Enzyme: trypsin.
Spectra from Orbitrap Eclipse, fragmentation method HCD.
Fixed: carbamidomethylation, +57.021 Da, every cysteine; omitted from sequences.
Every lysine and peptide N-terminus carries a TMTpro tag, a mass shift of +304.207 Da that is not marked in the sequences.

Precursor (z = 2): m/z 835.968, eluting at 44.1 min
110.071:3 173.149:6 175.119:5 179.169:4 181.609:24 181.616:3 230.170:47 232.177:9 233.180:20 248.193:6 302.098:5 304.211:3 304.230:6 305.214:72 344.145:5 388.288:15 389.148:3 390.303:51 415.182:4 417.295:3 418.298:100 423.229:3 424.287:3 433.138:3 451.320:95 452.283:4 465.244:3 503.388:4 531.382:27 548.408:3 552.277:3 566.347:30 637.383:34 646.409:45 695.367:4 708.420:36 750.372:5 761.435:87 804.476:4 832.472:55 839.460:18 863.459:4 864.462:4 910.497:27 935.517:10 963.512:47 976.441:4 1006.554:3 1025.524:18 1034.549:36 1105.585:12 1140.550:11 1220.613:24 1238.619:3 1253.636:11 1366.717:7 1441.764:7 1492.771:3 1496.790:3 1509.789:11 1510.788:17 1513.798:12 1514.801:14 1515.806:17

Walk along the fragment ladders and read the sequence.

From precursor m/z 835.968 and charge 2+, the neutral mass comes to 1669.921 Da.

y ions: C-terminus first, starting mass water plus a proton (19.018):
y1 451.320: +432.302 = K(+304.21)
y2 566.347: +115.027 = D
y3 637.383: +71.036 = A
y4 708.420: +71.037 = A
y5 839.460: +131.040 = M
y6 910.497: +71.037 = A
y7 1025.524: +115.027 = D
y8 1140.550: +115.026 = D
y9 1253.636: +113.086 = L/I
MH+ - last y ion: 417.29 = L/I with the terminal +304.21

b ladder, read from the N-terminal end, beginning with a proton (1.007):
b1 418.298: +417.291 = L/I with the terminal +304.21
b2 531.382: +113.084 = L/I
b3 646.409: +115.027 = D
b4 761.435: +115.026 = D
b5 832.472: +71.037 = A
b6 963.512: +131.040 = M
b7 1034.549: +71.037 = A
b8 1105.585: +71.036 = A
b9 1220.613: +115.028 = D
From: last b ion; to: whole peptide (MH+ - H2O); difference: 432.31 = K(+304.21)

The peptide LLDDAMAADK is the match, with a theoretical mass of 1669.921 Da. Note that the steps do not separate L from I.

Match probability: 99%
Peak annotations:
* 302.098 = int. DDA
* 305.214 = intact tag
* 344.145 = int. LDD
* 389.148 = int. DAMA
* 390.303 = a(1)
* 415.182 = int. LDDA
* 418.298 = b(1)
* 433.138 = int. DDAM
* 451.320 = y(1)
* 503.388 = a(2)
* 531.382 = b(2)
* 566.347 = y(2)
* 637.383 = y(3)
* 646.409 = b(3)
* 708.420 = y(4)
* 761.435 = b(4)
* 804.476 = a(5)
* 832.472 = b(5)
* 839.460 = y(5)
* 910.497 = y(6)
* 935.517 = a(6)
* 963.512 = b(6)
* 1006.554 = a(7)
* 1025.524 = y(7)
* 1034.549 = b(7)
* 1105.585 = b(8)
* 1140.550 = y(8)
* 1220.613 = b(9)
* 1253.636 = y(9)